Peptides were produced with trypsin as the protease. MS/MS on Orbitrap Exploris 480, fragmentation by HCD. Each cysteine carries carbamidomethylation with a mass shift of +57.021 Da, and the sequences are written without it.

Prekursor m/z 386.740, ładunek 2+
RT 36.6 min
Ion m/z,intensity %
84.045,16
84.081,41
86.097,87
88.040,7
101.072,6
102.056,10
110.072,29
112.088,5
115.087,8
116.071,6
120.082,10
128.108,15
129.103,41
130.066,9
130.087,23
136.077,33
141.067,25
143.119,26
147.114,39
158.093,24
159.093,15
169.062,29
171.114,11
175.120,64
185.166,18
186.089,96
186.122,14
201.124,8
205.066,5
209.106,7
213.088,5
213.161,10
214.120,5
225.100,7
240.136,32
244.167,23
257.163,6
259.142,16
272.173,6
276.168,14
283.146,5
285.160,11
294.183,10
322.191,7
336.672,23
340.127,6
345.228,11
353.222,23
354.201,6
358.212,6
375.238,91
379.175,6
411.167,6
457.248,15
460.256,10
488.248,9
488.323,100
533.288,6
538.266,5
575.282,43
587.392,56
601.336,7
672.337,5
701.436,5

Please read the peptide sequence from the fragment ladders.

The precursor appears at m/z 386.740 with charge 2+; its neutral mass is 771.465 Da.

y series, C-terminal end first, starting from the mass of water plus a proton (19.018):
y1 175.120: +156.102 = R
y2 276.168: +101.048 = T
y3 375.238: +99.070 = V
y4 488.323: +113.085 = L/I
y5 587.392: +99.069 = V
y6 701.436: +114.044 = N
Going from the last y ion to the whole peptide (MH+): 71.04 = A

From a start of one proton (1.007), the b ions read from the N-terminal end:
b2 186.089: +185.082 = a gap consistent with A + N, or G + Q
b3 285.160: +99.071 = V

Matched to ANVIVTR, 771.460 Da calc. The masses do not tell L from I, so that choice is not read from the ladders.

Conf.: 0.99
Fragment matches:
y_4: 488.323
b_2: 186.089
y_3: 375.238
immonium L/I: 86.097
y_1: 175.120
y_5: 587.392
b_2-NH3: 169.062
a_2: 158.093
VI-CO internal: 185.166
y_2-NH3: 259.142
y_2: 276.168
b_3: 285.160
VI internal: 213.161
VT internal: 201.124
y_3-NH3: 358.212
a_3: 257.163
NV internal: 214.120
y_6: 701.436
immonium R-NH3: 112.088